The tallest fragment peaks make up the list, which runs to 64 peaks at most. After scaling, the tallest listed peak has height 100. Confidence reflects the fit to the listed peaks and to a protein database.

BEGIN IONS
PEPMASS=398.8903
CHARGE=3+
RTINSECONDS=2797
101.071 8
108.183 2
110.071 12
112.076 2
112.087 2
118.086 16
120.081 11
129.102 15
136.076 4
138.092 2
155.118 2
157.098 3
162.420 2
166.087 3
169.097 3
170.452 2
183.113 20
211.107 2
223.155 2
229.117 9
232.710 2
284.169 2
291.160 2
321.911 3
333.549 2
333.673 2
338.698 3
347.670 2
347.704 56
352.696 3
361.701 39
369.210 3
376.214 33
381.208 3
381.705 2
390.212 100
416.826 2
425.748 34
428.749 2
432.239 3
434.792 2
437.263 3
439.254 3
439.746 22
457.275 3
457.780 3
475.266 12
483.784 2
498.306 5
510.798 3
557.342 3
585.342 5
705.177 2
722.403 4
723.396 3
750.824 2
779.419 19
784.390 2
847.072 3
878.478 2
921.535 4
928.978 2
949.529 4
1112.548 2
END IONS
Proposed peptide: ILRDSHGVAQV
Est. probability: 99%
Error: -2.2 ppm
Matched intensity: 55%
Backbone bonds with an ion: 7 of 10
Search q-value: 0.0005
From protein: Small ribosomal subunit protein uS15 (RPS13, P62277)
Protein positions: 53-63
Annotated peaks: immonium Q 101.071, immonium H 110.071, immonium R-NH3 112.087, y1 118.086, GV-CO internal 129.102, GV internal 157.098, y2-NH3 229.117, b5-H2O++ 284.169, b6-H2O++ 352.696, b6++ 361.701, b7-H2O++ 381.208, b7-NH3++ 381.705, b7++ 390.212, b8++ 439.746, b9++ 475.266, b4 498.306, a5 557.342, b5 585.342, b6 722.403, b7 779.419, b8 878.478, a9 921.535, b9 949.529

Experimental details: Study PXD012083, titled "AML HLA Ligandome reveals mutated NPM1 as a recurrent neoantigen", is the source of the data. The biological source of the sample is Homo sapiens. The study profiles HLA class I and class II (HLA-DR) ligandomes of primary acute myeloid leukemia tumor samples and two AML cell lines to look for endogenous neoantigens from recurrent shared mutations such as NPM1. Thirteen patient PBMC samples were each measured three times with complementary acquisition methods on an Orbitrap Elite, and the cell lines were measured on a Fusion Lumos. Experimental condition: material: peripheral blood mononuclear cells; clinical group: acute myeloid leukemia; extract: HLA-bound peptides (immunoprecipitation). Enzyme: none (no digestion step). Fragmented by HCD.